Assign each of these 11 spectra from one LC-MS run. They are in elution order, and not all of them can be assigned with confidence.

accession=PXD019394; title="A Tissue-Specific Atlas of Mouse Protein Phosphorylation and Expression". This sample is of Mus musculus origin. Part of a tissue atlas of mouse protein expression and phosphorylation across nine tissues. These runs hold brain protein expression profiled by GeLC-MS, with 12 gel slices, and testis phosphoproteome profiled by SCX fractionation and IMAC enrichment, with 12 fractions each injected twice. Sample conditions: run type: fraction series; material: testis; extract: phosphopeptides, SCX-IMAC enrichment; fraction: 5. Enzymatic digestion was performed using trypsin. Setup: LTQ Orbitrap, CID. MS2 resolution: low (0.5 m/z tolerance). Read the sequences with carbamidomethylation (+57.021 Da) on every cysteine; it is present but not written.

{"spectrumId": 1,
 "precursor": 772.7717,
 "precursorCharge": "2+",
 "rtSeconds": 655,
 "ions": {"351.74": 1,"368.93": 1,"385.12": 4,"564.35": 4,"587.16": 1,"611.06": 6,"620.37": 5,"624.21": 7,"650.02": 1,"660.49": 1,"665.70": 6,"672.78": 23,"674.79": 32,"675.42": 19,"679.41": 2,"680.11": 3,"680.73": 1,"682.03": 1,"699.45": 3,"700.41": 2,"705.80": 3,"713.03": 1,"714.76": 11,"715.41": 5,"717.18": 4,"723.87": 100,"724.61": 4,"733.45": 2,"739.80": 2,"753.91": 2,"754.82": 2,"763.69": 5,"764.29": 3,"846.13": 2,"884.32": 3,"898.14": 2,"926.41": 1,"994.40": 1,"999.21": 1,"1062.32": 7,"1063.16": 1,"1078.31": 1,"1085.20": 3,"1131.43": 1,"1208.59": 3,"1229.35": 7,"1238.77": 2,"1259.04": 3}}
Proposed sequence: SLS(+79.97)DSES(+79.97)DDSKSK 0.65 / SLS(+79.97)DS(+79.97)ESDDSKSK 0.20
The doubt is over which residue is modified.
Ion assignments for the leading candidate: {"b4-H3PO4": 385.12, "y5": 564.35, "y11^2+": 672.78, "y6": 679.41, "b6": 699.45, "b6 iso1": 700.41, "p-H3PO4^2+": 723.87, "y9": 1062.32, "y9 iso1": 1063.16, "b10-H3PO4": 1085.20}

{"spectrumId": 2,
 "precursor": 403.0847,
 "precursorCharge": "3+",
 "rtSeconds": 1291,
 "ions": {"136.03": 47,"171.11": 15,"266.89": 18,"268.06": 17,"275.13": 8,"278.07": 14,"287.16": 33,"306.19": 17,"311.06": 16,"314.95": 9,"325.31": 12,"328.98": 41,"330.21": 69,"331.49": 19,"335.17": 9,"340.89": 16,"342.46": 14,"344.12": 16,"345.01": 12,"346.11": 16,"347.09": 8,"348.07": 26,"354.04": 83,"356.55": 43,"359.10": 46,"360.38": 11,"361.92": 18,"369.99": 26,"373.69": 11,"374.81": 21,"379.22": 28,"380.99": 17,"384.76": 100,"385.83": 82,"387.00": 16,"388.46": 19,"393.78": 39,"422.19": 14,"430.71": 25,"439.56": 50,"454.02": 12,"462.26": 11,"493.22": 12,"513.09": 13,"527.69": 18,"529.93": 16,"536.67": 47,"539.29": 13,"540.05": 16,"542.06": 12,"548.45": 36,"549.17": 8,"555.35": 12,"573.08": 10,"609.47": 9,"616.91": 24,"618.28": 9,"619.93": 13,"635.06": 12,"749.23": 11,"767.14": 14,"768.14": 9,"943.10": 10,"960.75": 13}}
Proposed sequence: unassigned

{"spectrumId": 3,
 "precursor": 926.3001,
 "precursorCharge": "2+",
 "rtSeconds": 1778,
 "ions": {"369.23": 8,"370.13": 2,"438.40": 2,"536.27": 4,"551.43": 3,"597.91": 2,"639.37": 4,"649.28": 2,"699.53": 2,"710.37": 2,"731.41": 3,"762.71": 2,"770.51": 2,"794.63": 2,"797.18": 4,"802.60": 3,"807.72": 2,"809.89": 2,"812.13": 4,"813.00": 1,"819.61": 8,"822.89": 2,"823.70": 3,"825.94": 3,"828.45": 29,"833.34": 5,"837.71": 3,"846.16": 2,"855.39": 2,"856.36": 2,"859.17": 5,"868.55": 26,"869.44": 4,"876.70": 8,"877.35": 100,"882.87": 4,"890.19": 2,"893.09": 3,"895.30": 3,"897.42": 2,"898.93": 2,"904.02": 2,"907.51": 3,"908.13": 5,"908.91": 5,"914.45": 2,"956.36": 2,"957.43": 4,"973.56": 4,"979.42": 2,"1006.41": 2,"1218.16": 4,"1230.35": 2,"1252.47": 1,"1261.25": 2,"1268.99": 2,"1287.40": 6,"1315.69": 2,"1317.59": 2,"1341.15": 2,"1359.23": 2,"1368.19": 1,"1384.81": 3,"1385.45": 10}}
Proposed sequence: unknown

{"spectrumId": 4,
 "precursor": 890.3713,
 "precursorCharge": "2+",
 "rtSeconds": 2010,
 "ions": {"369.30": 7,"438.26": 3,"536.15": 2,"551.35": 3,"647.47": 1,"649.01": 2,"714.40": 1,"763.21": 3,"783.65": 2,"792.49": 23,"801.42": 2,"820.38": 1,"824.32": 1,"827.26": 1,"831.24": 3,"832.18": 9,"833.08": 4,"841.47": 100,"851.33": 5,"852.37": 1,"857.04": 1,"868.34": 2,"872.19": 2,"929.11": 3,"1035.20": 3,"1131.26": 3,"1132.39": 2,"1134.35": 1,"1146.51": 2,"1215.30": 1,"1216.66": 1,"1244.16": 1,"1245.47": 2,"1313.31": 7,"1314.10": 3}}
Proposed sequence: GVYQKAS(+79.97)DSDLS(+79.97)PPR 0.95
Mass error: +0.2 ppm; Intensity explained: 71%; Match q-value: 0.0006
Ion assignments: {"y3": 369.30, "y4-H3PO4": 438.26, "y4": 536.15, "y5-H3PO4": 551.35, "y13-H3PO4^2+": 763.21, "b8-H3PO4": 831.24, "p-H3PO4^2+": 841.47, "y7": 851.33, "y7 iso1": 852.37, "y8-H3PO4": 868.34, "b8": 929.11, "y9-H3PO4": 1035.20, "b10": 1131.26, "b10 iso1": 1132.39, "b11-H3PO4": 1146.51, "b12-H3PO4": 1313.31}

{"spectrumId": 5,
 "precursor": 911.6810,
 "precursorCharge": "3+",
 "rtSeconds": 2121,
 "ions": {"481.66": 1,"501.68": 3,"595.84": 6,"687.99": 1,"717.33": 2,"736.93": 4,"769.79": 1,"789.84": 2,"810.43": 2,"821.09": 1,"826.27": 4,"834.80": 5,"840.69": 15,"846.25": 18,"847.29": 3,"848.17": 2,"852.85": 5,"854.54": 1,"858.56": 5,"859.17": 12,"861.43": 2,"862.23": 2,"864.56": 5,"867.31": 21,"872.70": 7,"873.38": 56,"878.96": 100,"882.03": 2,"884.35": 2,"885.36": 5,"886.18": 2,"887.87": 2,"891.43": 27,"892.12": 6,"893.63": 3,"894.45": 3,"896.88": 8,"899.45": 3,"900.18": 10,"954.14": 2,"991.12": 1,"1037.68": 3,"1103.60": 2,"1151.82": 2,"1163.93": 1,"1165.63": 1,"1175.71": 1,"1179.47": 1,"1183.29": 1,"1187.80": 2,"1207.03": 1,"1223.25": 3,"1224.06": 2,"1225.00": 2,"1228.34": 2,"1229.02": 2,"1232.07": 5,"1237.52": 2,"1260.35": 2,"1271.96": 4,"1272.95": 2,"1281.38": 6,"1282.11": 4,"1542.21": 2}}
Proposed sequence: no peptide assigned

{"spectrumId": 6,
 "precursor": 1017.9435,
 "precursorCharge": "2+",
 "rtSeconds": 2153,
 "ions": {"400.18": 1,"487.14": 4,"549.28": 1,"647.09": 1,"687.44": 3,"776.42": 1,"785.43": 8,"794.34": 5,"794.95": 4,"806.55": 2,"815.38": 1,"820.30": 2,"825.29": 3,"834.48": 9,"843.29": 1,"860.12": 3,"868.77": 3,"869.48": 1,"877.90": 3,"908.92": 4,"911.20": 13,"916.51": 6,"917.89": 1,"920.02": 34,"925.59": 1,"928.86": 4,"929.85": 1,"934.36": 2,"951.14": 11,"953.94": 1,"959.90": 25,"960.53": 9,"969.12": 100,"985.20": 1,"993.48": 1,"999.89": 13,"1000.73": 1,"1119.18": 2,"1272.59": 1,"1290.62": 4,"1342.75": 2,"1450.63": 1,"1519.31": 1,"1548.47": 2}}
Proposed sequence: SLS(+79.97)PLS(+79.97)GTTDTKAESPAGR 0.65 / S(+79.97)LS(+79.97)PLSGTTDTKAESPAGR 0.15 / S(+79.97)LSPLS(+79.97)GTTDTKAESPAGR 0.05 / SLS(+79.97)PLSGT(+79.97)TDTKAESPAGR 0.05
The doubt is over which residue is modified.
Ion assignments for the leading candidate: {"y4": 400.18, "y5": 487.14, "b6-H3PO4": 647.09, "y7": 687.44, "y16-H3PO4^2+": 785.43, "y8": 815.38, "y16-H2O^2+": 825.29, "y16^2+": 834.48, "y17-H3PO4^2+": 868.77, "y17-H2O^2+": 908.92, "y9": 916.51, "p-H3PO4^2+": 969.12, "b10": 1119.18, "y13": 1290.62, "b14-H3PO4": 1450.63, "b14": 1548.47}

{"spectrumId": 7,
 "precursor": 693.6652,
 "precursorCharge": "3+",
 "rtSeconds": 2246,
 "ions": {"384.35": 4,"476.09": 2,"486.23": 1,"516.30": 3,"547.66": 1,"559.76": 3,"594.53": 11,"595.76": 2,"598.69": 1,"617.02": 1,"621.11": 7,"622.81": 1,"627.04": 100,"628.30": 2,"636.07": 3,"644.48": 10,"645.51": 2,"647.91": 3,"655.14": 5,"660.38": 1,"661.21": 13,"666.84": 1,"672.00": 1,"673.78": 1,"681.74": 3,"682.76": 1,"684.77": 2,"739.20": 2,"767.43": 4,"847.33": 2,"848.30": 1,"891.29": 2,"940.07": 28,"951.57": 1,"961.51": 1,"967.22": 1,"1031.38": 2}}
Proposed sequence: LSPAKS(+79.97)PSLS(+79.97)PSPPSPIEK 0.30 / LSPAKS(+79.97)PSLSPS(+79.97)PPSPIEK 0.30 / LSPAKS(+79.97)PSLSPSPPS(+79.97)PIEK 0.15 / another sequence or form 0.25
The doubt is over which residue is modified.
Ion assignments for the leading candidate: {"y7^2+": 384.35, "y10^2+": 559.76, "y17-H3PO4^3+ or y16^3+": 594.53, "y17^3+": 627.04, "b12-H2O^2+": 647.91, "p-H3PO4^3+": 661.21, "y7": 767.43, "y17^2+": 940.07}

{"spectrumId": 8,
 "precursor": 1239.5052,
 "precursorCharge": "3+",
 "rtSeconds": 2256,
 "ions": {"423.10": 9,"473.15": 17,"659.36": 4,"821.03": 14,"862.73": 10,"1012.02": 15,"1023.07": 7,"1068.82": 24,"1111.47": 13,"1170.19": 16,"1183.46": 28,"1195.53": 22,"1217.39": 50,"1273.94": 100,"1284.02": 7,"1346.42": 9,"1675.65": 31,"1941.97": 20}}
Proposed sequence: (-17.03)-QADVADQQTTELPAENGETENQS(+79.97)PAS(+79.97)EEEKEAK 0.40 / (-17.03)-QADVADQQTTELPAENGET(+79.97)ENQS(+79.97)PASEEEKEAK 0.15 / another sequence or form 0.45
The doubt is over which residue is modified.
Ion assignments for the leading candidate: {"y7": 862.73, "y17^2+": 1012.02, "y18^2+": 1068.82, "y32-H3PO4^3+": 1170.19, "y21^2+": 1217.39, "y22^2+": 1273.94, "b12": 1284.02}

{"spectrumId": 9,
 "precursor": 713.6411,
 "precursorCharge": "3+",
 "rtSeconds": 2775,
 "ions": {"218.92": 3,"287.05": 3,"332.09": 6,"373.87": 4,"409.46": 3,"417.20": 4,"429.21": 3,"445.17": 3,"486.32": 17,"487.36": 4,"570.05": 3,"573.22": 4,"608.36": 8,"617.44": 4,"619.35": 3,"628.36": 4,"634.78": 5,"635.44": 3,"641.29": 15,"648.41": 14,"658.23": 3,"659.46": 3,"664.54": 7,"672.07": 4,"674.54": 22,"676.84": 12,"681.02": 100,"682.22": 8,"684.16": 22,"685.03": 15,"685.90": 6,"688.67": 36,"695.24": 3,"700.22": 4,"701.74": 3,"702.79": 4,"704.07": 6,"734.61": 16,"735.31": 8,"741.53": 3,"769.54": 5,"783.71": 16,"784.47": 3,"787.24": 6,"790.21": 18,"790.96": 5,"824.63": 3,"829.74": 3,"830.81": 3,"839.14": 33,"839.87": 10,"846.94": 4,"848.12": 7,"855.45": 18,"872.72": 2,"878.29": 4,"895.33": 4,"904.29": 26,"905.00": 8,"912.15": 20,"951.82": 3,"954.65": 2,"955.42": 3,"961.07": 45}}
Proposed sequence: FALLQVDS(+79.97)GSGS(+79.97)DSEPGKGK 0.50 / FALLQVDS(+79.97)GSGSDS(+79.97)EPGKGK 0.20 / FALLQVDSGS(+79.97)GS(+79.97)DSEPGKGK 0.15 / FALLQVDSGS(+79.97)GSDS(+79.97)EPGKGK 0.05
The doubt is over which residue is modified.
Ion assignments for the leading candidate: {"b4": 445.17, "y5": 486.32, "y5 iso1": 487.36, "b5": 573.22, "y18^3+": 641.29, "y13^2+": 676.84, "p-H3PO4^3+": 681.02, "y14^2+ or y15-H3PO4^2+": 734.61, "y15^2+": 783.71, "b17-H3PO4^2+ or y17-H3PO4^2+": 855.45, "y17^2+ or b17^2+": 904.29, "y18-H3PO4^2+": 912.15, "y18^2+": 961.07}

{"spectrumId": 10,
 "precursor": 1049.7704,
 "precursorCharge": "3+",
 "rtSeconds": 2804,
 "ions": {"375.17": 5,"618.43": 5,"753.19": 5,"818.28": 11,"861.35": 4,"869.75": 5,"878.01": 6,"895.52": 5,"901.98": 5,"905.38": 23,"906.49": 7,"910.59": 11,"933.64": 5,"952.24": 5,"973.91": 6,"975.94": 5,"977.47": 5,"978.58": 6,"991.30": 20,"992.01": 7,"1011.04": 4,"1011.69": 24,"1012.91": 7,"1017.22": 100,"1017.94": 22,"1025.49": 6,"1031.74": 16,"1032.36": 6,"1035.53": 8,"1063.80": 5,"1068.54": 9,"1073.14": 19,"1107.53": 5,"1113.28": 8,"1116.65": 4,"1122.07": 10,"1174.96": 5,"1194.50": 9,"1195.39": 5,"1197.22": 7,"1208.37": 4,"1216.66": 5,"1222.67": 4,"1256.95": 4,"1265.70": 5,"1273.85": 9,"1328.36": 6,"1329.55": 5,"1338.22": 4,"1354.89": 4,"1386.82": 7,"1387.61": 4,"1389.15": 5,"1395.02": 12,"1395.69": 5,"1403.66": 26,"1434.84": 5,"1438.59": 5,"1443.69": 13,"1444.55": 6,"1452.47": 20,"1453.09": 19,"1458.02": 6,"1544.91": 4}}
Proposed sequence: LEETEVRS(+79.97)VAS(+79.97)NQSEMEYSSLQDMPK 0.55 / LEETEVRS(+79.97)VASNQS(+79.97)EMEYSSLQDMPK 0.25 / LEET(+79.97)EVRSVAS(+79.97)NQSEMEYSSLQDMPK 0.15 / LEET(+79.97)EVRSVASNQS(+79.97)EMEYSSLQDMPK 0.05
The doubt is over which residue is modified.
Ion assignments for the leading candidate: {"y3": 375.17, "y5": 618.43, "b13-H3PO4^2+": 753.19, "y7": 818.28, "b15-H3PO4^2+": 861.35, "y8": 905.38, "y8 iso1": 906.49, "b15^2+": 910.59, "b16^2+": 975.94, "y16^2+": 977.47, "b17-H3PO4^2+": 991.30, "p-H3PO4^3+": 1017.22, "b9-H3PO4": 1025.49, "b17-H2O^2+ or b17-NH3^2+": 1031.74, "y9": 1068.54, "b18-H3PO4^2+": 1073.14, "b18-H2O^2+ or b18-NH3^2+": 1113.28, "b19-H3PO4^2+": 1116.65, "b18^2+": 1122.07, "y20-H3PO4^2+": 1174.96, "b10": 1194.50, "b10 iso1": 1195.39, "b21-H3PO4^2+": 1216.66, "b21^2+": 1265.70, "y21^2+": 1273.85, "b24-H3PO4^2+": 1403.66, "b24-H2O^2+": 1443.69, "b24^2+ or b25-H3PO4^2+": 1452.47}

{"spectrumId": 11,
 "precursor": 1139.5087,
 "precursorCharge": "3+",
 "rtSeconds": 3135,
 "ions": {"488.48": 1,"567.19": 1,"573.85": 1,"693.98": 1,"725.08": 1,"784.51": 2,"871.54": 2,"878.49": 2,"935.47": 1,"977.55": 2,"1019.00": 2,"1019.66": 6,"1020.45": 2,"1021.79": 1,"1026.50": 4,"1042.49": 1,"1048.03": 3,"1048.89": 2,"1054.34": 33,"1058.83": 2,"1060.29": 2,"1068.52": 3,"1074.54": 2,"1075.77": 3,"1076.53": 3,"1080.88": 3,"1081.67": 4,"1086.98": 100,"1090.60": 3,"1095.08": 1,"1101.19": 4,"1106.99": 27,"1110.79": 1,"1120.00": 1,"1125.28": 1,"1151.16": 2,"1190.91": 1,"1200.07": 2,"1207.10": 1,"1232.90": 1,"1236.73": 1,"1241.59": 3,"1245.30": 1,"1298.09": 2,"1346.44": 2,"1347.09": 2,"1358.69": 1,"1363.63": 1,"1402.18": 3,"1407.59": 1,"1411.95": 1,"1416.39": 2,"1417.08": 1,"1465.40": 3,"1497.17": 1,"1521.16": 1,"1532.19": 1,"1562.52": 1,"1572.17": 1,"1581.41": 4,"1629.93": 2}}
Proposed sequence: SAPPAGDEPLAETES(+79.97)ES(+79.97)EAELAGFSPVVDVKK 0.80 / another sequence or form 0.20
Ion assignments: {"y8": 871.54, "y16^2+": 878.49, "y18-H3PO4^2+": 977.55, "y18^2+": 1026.50, "y30-H3PO4^3+ or y29^3+": 1054.34, "y10": 1075.77, "y30^3+ or b21-H3PO4^2+": 1086.98, "p-H3PO4^3+": 1106.99, "y24^2+": 1347.09, "y25-H2O^2+": 1402.18, "y30^2+": 1629.93}